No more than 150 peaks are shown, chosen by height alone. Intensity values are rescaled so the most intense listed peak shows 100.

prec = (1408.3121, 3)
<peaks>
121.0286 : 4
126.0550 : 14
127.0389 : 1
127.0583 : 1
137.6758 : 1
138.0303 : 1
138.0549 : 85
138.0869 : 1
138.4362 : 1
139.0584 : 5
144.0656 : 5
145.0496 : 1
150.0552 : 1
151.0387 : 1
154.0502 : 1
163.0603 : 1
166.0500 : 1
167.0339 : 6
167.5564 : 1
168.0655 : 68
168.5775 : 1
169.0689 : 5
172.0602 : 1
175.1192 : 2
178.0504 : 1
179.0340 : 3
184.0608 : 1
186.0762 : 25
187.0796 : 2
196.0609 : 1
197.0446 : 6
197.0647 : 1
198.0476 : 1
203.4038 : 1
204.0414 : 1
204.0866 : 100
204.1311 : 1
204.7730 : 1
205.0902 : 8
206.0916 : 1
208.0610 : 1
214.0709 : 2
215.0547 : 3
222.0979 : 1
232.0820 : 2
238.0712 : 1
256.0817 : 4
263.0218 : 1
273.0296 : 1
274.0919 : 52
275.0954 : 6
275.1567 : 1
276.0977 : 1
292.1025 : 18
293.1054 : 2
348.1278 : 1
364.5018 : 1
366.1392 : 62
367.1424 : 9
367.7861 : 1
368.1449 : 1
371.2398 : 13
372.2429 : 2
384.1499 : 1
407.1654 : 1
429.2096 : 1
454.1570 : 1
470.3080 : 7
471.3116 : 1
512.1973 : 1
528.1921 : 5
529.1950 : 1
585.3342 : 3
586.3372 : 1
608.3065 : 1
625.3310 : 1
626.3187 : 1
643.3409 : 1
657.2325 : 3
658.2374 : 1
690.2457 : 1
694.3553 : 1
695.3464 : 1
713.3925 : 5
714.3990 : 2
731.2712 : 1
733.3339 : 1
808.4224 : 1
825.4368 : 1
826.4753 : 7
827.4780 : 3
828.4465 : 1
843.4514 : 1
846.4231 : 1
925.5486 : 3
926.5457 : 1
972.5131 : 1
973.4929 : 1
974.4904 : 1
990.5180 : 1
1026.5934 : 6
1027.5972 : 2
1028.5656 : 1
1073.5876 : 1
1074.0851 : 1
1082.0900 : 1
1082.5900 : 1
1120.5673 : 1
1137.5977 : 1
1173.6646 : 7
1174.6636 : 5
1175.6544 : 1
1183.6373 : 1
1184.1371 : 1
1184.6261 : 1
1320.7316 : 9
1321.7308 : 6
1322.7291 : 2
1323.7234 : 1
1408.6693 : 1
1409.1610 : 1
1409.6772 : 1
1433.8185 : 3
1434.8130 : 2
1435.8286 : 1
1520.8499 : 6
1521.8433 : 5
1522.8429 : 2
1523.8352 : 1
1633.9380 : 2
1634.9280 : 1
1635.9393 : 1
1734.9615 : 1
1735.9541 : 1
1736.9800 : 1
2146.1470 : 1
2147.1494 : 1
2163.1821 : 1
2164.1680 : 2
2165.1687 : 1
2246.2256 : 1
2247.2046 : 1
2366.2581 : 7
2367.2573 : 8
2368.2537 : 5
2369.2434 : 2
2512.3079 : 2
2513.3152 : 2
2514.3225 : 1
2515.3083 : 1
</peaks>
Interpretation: VSN[Glycan:HexNAc4Hex5Fuc1NeuAc1]QTLSLFFTVLQDVPVR (confidence 0.90)
Mods: an N-glycan of composition HexNAc4Hex5Fuc1NeuAc1 on N3
Elemental formula: C178H288N30O86
Calculated monoisotopic mass: 4221.9085 Da
Bond coverage: 14 of 18
Protein match: Alpha-2-macroglobulin (A2M, P01023)
Residues: 1422-1440
Organism: Homo sapiens
Precursor neutral mass: 4221.914 Da
Labelled peaks:
| m/z | ion |
|---|---|
| 204.0866 | HexNAc oxonium |
| 138.0549 | HexNAc fragment oxonium |
| 168.0655 | HexNAc-2H2O oxonium |
| 366.1392 | HexHexNAc oxonium |
| 274.0919 | NeuAc-H2O oxonium |
| 186.0762 | HexNAc-H2O oxonium |
| 292.1025 | NeuAc oxonium |
| 371.2398 | y3 |
| 367.1424 | HexHexNAc oxonium 13C |
| 1320.7316 | y11 |
| 2367.2573 | Y1 13C |
| 205.0902 | HexNAc oxonium 13C |
| 826.4753 | y7 |
| 2366.2581 | Y1 |
| 1173.6646 | y10 |
| 470.3080 | y4 |
| 1520.8499 | y13 |
| 275.0954 | NeuAc-H2O oxonium 13C |
| 1026.5934 | y9 |
| 1321.7308 | y11 13C |
| 139.0584 | HexNAc fragment oxonium 13C |
| 528.1921 | Hex2HexNAc oxonium |
| 1521.8433 | y13 13C |
| 2368.2537 | Y1 13C2 |
| 144.0656 | HexNAc fragment oxonium |
| 169.0689 | HexNAc-2H2O oxonium 13C |
| 713.3925 | y6 |
| 1174.6636 | y10 13C |
| 1433.8185 | y12 |
| 657.2325 | HexHexNAcNeuAc oxonium |
| 925.5486 | y8 |
| 827.4780 | y7 13C |
| 585.3342 | y5 |
| 175.1192 | y1 |
| 372.2429 | y3 13C |
| 1434.8130 | y12 13C |
| 1027.5972 | y9 13C |
| 2513.3152 | Y1+Fuc 13C |
| 1522.8429 | y13 13C2 |
| 1322.7291 | y11 13C2 |
| 293.1054 | NeuAc oxonium 13C |
| 2512.3079 | Y1+Fuc |
| 187.0796 | HexNAc-H2O oxonium 13C |
| 1633.9380 | y14 |
| 2369.2434 | Y1 13C3 |
| 2164.1680 | Y0 13C |
| 714.3990 | y6 13C |
| 1634.9280 | y14 13C |
| 2514.3225 | Y1+Fuc 13C2 |
| 1734.9615 | y15 |
| 368.1449 | HexHexNAc oxonium 13C2 |
| 926.5457 | y8 13C |
| 471.3116 | y4 13C |
| 643.3409 | b6 |
| 2163.1821 | Y0 |
| 1735.9541 | y15 13C |
| 626.3187 | b6-NH3 |
| 990.5180 | b9 |
| 529.1950 | Hex2HexNAc oxonium 13C |
| 429.2096 | b4 |
| 586.3372 | y5 13C |
| 206.0916 | HexNAc oxonium 13C2 |
| 1435.8286 | y12 13C2 |
| 658.2374 | HexHexNAcNeuAc oxonium 13C |
| 2165.1687 | Y0 13C2 |
| 2515.3083 | Y1+Fuc 13C3 |
| 1523.8352 | y13 13C3 |
| 1635.9393 | y14 13C2 |
| 276.0977 | NeuAc-H2O oxonium 13C2 |
| 1323.7234 | y11 13C3 |

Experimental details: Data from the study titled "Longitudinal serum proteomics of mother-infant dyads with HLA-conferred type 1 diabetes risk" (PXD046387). Origin (species): Homo sapiens. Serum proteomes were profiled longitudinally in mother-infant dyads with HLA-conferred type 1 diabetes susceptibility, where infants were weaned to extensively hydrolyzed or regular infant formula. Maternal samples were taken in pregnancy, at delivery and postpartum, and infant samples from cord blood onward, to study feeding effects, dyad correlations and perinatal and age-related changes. Recorded for this sample: material: serum; clinical group: HLA-conferred type 1 diabetes risk; time: time of delivery. Protein digestion was performed with trypsin. Acquisition details: instrument Q Exactive HF, fragmentation HCD.